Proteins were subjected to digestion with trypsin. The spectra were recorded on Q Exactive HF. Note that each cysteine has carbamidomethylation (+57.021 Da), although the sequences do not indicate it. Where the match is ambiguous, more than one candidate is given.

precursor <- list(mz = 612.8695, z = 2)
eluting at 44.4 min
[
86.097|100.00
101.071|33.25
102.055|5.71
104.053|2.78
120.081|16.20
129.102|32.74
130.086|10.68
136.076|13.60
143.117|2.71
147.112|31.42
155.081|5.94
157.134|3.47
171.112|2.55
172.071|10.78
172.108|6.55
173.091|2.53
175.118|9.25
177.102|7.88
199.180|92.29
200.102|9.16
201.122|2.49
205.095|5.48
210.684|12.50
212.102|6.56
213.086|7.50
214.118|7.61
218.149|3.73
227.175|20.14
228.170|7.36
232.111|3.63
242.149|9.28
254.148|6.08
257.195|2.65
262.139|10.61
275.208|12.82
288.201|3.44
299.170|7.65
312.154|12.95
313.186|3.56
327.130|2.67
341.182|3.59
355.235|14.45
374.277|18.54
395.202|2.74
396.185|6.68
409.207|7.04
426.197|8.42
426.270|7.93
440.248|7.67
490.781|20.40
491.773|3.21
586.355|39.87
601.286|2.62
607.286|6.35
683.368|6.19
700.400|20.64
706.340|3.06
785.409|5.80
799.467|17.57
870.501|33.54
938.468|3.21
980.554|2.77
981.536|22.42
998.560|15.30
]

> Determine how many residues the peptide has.
Its length is 11 residues.

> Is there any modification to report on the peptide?
None.

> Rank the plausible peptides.
LIQAVNPDVKK
Confidence in the match: 99%

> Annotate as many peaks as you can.
147.112  y1
275.208  y2
374.277  y3
586.355  y5
700.400  y6
799.467  y7
870.501  y8
998.560  y9
227.175  b2
355.235  b3
426.270  b4
129.102  y1-H2O
130.086  y1-NH3
257.195  y2-H2O
683.368  y6-NH3
980.554  y9-H2O
981.536  y9-NH3
490.781  y9-H2O++
199.180  a2
143.117  int(AV-CO)
171.112  int(AV)
172.108  int(QA-CO)
200.102  int(QA)
212.102  int(NP)
213.086  int(PD)
214.118  int(VN)
228.170  int(VK)
242.149  int(IQ)
299.170  int(QAV)
312.154  int(PDV)
313.186  int(IQA)
327.130  int(NPD)
426.197  int(VNPD)
440.248  int(PDVK)
86.097  L/I immonium
101.071  Q immonium

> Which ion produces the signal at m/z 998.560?
Ion y9 is the peak at m/z 998.560: the last 9 residues (QAVNPDVKK), charge 1+.

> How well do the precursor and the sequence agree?
The theoretical m/z is 612.8692, which gives an error of +0.6 ppm.

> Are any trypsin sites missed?
missed=1; after K10.

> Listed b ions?
b2, b3 and b4.